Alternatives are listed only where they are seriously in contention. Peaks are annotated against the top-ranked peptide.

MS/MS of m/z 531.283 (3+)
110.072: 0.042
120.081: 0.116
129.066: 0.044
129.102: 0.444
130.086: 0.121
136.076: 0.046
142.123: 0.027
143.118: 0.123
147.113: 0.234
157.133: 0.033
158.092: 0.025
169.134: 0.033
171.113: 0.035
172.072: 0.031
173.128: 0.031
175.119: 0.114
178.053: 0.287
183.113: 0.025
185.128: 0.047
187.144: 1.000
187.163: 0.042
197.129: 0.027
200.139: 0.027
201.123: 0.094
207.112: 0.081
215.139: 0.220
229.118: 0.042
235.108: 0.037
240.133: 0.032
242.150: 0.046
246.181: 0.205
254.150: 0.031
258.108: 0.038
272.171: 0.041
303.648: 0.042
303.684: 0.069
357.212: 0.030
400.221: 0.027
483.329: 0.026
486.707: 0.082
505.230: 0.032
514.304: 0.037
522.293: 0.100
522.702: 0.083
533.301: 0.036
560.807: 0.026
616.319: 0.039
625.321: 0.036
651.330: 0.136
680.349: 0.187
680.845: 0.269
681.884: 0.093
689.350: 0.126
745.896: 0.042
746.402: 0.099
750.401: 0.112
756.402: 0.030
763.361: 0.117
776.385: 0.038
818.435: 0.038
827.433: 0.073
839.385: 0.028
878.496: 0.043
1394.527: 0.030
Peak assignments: 187.144 a2, 129.102 y1-H2O, 680.845 y11-NH3^2+, 147.113 y1, 215.139 b2, 246.181 y2, 680.349 y11-H2O^2+, 651.330 y5, 689.350 y11^2+, 130.086 y1-NH3, 120.081 Imm-F, 750.401 y6, 522.293 y4, 201.123 int VE-CO, 242.150 int LQ, 878.496 y7, 229.118 int VE, 745.896 y12^2+, 616.319 y10-H2O^2+, 258.108 int QE, 625.321 y10^2+, 505.230 int VEFE, 357.212 y3-H2O, 197.129 b2-H2O, 560.807 y9^2+
Assignment: TLQENQKVEFEVK
Confidence: almost certain, 99%
Runners-up: none found
Chemical formula: C70H114N18O24 | Calculated mass: 1590.8253 Da | Explained intensity: 63% | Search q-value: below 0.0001

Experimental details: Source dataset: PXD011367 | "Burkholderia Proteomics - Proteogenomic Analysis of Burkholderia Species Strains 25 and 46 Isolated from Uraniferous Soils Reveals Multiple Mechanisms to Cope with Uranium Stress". Taxon: Burkholderia sp. H5.7(2011). Two Burkholderia strains isolated from uranium-contaminated soil were grown in microcosms with or without uranyl nitrate to study how they cope with uranium stress. Cell proteomes from treated and untreated cultures at day 1, the time of maximum uranium depletion, were compared by label-free shotgun proteomics alongside genome sequencing. The sample: strain: SRS-46; genome: SAMN08567954; material: cells; treatment: uranyl nitrate; dose: 1000 µM uranium; time: 1 day; medium: 4 M medium with 0.04% yeast extract. Digestion: trypsin. Spectra were acquired on Q Exactive.